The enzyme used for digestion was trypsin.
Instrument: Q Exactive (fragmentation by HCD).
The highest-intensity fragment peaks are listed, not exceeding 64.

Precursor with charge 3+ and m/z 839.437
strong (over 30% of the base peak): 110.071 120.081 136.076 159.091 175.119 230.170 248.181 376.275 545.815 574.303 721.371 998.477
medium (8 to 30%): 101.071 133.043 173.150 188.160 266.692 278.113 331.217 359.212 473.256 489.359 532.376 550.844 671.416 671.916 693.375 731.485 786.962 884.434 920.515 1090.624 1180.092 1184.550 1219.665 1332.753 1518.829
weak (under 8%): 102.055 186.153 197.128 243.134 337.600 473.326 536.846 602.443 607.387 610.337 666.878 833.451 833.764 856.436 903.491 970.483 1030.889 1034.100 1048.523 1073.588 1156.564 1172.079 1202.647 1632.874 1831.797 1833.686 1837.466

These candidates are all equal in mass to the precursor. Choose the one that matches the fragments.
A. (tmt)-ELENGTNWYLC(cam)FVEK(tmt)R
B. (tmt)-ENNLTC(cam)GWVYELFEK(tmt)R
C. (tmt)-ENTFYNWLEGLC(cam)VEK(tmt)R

C.

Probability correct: 99%
Labelled peaks: tag ion (230.170) | immonium W (159.091) | b6 (998.477) | immonium Y (136.076) | b4 (721.371) | immonium F (120.081) | y1 (175.119) | b3 (574.303) | y7++ (545.815) | b5 (884.434) | y7 (1090.624) | y8 (1219.665) | y2++ (266.692) | b1 (359.212) | y9 (1332.753) | y2 (532.376) | y3++ (331.217) | b7 (1184.550) | b2 (473.256) | a4 (693.375) | y5 (920.515) | int. YN (278.113) | y10 (1518.829) | immonium C(cam) (133.043) | y8++ (610.337) | immonium E (102.055) | y9++ (666.878) | y5-NH3 (903.491) | y7-NH3 (1073.588) | y11 (1632.874) | a5 (856.436) | precursor-NH3+++ (833.764) | a6 (970.483) | y8-NH3 (1202.647) | a7 (1156.564) | int. LE (243.134)